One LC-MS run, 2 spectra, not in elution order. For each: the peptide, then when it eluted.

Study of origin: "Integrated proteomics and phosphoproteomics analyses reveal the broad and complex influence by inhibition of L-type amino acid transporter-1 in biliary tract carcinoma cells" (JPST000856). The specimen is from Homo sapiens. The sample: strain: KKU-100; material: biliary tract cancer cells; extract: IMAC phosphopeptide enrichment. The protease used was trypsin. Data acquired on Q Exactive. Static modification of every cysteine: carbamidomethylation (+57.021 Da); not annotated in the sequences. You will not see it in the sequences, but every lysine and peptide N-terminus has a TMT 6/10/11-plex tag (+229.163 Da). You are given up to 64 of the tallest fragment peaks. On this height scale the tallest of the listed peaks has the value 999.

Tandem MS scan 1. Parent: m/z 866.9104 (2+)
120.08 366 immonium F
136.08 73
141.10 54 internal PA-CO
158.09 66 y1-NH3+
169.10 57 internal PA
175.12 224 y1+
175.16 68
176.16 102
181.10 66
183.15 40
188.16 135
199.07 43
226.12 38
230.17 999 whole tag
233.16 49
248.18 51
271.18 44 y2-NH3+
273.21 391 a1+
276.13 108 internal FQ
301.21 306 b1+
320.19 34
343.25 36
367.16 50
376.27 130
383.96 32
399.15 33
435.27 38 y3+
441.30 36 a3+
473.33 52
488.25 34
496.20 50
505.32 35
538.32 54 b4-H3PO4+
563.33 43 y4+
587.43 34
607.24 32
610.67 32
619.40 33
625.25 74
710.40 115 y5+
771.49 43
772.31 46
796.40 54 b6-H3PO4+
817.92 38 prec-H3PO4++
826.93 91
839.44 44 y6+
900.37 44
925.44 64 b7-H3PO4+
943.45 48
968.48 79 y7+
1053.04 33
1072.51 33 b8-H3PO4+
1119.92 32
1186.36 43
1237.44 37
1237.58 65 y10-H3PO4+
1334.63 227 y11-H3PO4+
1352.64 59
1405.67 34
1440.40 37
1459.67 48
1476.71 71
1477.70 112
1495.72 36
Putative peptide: APAS[Phospho]EEEFQFLR
Confidence: near certain
Next best: none
Retention time: 80.3 min

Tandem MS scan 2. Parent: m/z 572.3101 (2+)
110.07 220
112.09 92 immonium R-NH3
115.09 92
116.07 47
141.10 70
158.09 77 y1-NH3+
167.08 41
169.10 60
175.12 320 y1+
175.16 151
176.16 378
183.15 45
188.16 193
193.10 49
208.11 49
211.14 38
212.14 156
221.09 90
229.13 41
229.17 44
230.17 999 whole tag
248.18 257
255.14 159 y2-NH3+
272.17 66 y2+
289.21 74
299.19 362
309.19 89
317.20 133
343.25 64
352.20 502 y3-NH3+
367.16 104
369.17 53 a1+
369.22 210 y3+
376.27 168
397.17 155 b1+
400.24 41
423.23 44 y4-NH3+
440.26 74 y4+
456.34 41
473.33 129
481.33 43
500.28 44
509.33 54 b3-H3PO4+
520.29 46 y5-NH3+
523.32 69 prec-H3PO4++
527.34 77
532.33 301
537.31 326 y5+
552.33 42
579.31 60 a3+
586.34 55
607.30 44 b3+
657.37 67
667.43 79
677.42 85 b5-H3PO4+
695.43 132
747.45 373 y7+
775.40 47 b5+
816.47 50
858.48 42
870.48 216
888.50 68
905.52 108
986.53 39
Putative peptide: S[Phospho]PLPAPPR
Confidence: near certain
Next best: none
Retention time: 48.9 min